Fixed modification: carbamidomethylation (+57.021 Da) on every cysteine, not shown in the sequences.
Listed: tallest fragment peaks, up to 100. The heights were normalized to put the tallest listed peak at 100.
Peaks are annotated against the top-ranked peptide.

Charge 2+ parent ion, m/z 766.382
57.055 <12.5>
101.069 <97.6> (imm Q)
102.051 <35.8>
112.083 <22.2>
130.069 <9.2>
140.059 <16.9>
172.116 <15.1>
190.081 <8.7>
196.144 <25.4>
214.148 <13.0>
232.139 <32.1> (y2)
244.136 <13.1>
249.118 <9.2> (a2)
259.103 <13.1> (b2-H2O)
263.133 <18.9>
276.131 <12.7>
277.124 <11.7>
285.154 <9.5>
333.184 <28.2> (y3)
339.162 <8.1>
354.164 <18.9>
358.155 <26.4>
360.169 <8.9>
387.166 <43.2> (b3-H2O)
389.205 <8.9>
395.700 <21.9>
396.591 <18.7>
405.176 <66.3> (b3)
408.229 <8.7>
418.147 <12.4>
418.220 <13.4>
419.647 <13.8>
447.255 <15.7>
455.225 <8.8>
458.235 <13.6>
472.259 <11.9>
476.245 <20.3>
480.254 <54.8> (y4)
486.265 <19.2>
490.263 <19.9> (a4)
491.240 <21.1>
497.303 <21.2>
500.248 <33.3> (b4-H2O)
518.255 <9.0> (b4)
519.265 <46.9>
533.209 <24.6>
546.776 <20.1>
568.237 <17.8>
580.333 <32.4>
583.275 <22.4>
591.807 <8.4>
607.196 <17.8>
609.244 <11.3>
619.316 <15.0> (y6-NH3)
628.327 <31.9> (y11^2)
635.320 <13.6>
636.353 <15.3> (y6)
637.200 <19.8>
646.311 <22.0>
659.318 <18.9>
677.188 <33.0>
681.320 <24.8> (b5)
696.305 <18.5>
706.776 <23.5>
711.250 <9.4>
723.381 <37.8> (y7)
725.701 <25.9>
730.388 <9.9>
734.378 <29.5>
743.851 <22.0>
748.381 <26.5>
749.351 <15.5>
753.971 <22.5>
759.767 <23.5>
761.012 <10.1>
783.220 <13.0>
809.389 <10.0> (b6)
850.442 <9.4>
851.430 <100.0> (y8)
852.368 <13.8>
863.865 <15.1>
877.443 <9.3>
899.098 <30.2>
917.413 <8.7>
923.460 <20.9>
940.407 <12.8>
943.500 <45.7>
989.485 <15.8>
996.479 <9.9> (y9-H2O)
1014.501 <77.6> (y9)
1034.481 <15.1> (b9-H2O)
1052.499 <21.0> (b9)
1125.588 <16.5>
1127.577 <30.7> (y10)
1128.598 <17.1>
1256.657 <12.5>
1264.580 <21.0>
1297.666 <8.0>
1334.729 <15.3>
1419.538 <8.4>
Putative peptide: EFQLYQSGVFTGR
Conf.: confident, 99%
PTMs: none
Calculated mass: 1530.7467 Da
Cleavages seen: 9 of 12
Measured neutral mass: 1530.749 Da
Stretches of unproven order: E1-F2, G8-V9, G12-R13

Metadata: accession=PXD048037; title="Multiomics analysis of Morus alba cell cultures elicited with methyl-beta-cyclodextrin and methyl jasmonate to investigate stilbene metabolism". The sample was taken from Morus alba. Recorded for this sample: material: suspension culture cells; extract: total protein, phenol extraction, tryptic digest; time: 24 h. Peptides were produced with trypsin as the protease. MS/MS on 6550 iFunnel Q-TOF LC/MS, fragmentation by CID.